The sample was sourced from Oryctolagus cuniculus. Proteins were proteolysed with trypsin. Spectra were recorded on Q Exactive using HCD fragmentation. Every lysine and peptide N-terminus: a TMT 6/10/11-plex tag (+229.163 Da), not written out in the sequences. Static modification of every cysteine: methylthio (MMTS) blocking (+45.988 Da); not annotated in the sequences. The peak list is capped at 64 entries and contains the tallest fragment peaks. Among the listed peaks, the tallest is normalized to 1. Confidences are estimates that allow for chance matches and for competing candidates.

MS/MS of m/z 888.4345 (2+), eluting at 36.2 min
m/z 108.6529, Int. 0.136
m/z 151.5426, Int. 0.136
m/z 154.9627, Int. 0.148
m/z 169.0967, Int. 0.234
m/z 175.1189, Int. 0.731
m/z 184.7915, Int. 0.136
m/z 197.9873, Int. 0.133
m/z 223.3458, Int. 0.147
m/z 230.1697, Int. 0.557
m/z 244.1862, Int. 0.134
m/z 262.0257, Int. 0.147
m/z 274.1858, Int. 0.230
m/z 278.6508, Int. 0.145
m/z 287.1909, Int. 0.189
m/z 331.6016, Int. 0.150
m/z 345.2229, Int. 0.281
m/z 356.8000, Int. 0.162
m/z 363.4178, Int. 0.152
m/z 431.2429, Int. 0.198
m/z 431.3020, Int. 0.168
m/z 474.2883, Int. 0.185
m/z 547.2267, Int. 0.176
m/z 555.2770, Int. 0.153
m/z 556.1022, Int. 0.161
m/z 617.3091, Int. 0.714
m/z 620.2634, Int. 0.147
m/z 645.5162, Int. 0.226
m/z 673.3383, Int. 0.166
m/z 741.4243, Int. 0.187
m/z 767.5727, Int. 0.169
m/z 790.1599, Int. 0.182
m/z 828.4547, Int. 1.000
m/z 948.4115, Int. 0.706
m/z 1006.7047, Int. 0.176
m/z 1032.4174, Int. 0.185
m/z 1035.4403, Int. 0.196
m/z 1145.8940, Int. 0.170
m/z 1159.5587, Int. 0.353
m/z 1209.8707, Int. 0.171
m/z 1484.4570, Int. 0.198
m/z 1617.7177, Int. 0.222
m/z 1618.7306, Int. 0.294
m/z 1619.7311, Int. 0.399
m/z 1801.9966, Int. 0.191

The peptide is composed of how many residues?
Residue count: 16.

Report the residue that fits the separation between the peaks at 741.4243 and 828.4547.
The distance between the peaks is 87.0304, which fits the residue mass of serine (S), 87.0320.

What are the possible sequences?
* GSGADSEDSPAVEAVR, confident, 99%

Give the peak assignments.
[(175.12, "y1"), (274.19, "y2"), (345.22, "y3"), (741.42, "y7"), (828.45, "y8"), (1159.56, "y11"), (287.19, "b1"), (431.24, "b3"), (617.31, "b5"), (948.41, "b8"), (1035.44, "b9"), (169.10, "int(PA)"), (230.17, "tag ion")]

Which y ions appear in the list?
y1, y2, y3, y7, y8 and y11.